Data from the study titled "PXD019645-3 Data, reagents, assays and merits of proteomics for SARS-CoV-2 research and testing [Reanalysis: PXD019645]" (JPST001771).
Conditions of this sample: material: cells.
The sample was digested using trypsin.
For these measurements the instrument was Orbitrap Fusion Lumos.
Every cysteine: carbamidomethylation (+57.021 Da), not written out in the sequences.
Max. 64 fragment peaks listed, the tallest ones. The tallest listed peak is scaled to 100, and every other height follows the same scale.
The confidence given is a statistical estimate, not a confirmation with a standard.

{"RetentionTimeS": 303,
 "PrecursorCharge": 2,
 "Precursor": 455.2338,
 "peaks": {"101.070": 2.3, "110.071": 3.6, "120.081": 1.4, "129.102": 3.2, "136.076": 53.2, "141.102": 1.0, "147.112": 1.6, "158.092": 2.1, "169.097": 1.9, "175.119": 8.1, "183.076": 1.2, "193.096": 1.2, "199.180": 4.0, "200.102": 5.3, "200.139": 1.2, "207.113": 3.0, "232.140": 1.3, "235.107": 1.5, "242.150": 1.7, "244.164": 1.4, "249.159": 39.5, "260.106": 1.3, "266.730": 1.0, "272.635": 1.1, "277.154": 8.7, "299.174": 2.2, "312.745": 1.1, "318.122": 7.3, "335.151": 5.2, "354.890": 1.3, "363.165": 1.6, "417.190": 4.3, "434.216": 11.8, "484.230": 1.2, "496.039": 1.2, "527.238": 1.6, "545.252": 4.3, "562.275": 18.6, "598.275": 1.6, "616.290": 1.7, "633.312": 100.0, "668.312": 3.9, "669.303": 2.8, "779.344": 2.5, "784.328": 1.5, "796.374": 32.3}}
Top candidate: LYAQVCR
Estimated probability: 0.99
Mods: only the fixed ones
Molecular formula: C39H64N12O11S
Theoretical neutral mass: 908.4538 Da
Explained intensity: 87%
Observed mass: 908.453 Da
Assignments: 101.070 -> imm(Q), 136.076 -> imm(Y), 158.092 -> y(1)-NH3, 175.119 -> y(1), 200.102 -> int(AQ), 207.113 -> int(YA-CO), 235.107 -> int(YA), 249.159 -> a(2), 260.106 -> int(VC), 277.154 -> b(2), 318.122 -> y(2)-NH3, 335.151 -> y(2), 363.165 -> int(YAQ), 417.190 -> y(3)-NH3, 434.216 -> y(3), 545.252 -> y(4)-NH3, 562.275 -> y(4), 616.290 -> y(5)-NH3, 633.312 -> y(5), 779.344 -> y(6)-NH3, 796.374 -> y(6)